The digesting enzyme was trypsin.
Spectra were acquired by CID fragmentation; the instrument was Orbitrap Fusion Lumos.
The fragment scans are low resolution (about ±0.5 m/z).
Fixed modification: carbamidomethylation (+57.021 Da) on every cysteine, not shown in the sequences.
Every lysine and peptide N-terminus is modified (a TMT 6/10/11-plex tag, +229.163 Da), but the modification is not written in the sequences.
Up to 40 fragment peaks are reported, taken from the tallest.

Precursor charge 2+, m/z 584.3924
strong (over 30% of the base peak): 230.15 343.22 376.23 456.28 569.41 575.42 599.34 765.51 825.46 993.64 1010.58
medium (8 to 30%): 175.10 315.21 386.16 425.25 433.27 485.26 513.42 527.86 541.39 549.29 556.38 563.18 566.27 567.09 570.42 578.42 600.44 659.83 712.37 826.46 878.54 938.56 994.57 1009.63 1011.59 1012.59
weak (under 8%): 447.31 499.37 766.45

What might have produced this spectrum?
ILIPVLDR
Confidence: 99%

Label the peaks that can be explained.
y1	175.10
a1	315.21
b1	343.22
y3-NH3	386.16
b2	456.28
y4-NH3	485.26
a3	541.39
b3	569.41
b3+i	570.42
precursor-H2O^2	575.42
y5	599.34
y5+i	600.44
y6	712.37
b5	765.51
b5+i	766.45
y7	825.46
y7+i	826.46
b6	878.54
b7	993.64
b7+i	994.57

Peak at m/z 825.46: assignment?
The peak at m/z 825.46 comes from y7, that is, the last 7 residues (LIPVLDR), charge 1+.